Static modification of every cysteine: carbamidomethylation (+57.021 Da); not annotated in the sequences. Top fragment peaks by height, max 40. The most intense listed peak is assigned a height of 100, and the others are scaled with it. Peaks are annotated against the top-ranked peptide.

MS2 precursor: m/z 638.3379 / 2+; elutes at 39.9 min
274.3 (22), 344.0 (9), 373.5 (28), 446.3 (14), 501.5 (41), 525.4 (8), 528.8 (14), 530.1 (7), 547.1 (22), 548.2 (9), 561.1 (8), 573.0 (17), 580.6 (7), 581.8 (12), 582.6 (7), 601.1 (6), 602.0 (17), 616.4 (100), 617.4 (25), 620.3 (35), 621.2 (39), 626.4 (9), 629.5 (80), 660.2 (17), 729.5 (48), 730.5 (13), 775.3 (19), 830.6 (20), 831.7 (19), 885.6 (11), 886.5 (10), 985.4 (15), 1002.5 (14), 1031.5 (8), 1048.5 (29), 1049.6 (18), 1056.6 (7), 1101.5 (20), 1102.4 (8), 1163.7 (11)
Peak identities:
274.3 y(2)
373.5 y(3)
501.5 y(5)
616.4 y(6)
729.5 y(7)
830.6 y(8)
1048.5 y(9)
581.8 y(10)++
446.3 b(3)
547.1 b(4)
660.2 b(5)
775.3 b(6)
1002.5 b(9)
1101.5 b(10)
1031.5 y(9)-NH3
573.0 y(10)-H2O++
530.1 b(4)-NH3
629.5 p-H2O++
548.2 b(4) isotope
617.4 y(6) isotope
730.5 y(7) isotope
1049.6 y(9) isotope
1102.4 b(10) isotope
Leading candidate: INW[Dioxidation]TIDGAVVR
ID confidence: fairly confident, 90%
Modified residues: dioxidation on W3
Molecular formula: C56H90N16O18
Theoretical neutral mass: 1274.6619 Da
Precursor error: -0.5 ppm
Explained intensity: 72%
Bond coverage: 9 of 10
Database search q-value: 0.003

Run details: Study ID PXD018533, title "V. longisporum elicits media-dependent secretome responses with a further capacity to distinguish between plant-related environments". Sample source (organism): Verticillium longisporum. The study compares the secreted proteins (exoproteome) of the vascular plant pathogen Verticillium longisporum grown in different media, including non-plant media, pectin-rich simulated xylem medium and xylem sap extracted from Brassica napus. Pre-grown mycelium was shifted into each medium for four days, and supernatant proteins were analysed by gel-based label-free LC-MS/MS. Conditions of this sample: strain: Vl43; material: culture supernatant (exoproteome); medium: simulated xylem medium; time: 4 days in test medium after 4 days pre-culture. Proteins were proteolysed with trypsin. Measured on LTQ Orbitrap Velos (CID). Low-resolution MS/MS; allow 0.5 m/z on fragment masses.